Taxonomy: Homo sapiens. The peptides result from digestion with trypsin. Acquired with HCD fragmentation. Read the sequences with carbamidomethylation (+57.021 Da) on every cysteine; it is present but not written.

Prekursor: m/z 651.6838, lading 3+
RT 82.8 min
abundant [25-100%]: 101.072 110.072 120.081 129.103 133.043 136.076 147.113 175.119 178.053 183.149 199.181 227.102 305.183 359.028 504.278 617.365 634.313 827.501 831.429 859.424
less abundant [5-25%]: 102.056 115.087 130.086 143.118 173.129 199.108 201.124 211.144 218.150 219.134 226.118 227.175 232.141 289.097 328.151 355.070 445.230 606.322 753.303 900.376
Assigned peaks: 199.18 a2, 120.08 imm(F), 129.10 y1-18, 110.07 imm(H), 617.37 y6, 827.50 y8, 147.11 y1, 504.28 y5, 101.07 imm(Q), 133.04 imm(C(cam)), 305.18 y3, 227.18 b2, 130.09 y1-17, 201.12 y2-17, 218.15 y2
Best candidate: LLCQQHAQFPIIAQSAK
Confidence in the match: high, 90%
Elemental formula: C87H141N25O24S
Calculated monoisotopic mass: 1952.0302 Da
Mass error: -0.3 ppm
Matched intensity: 49%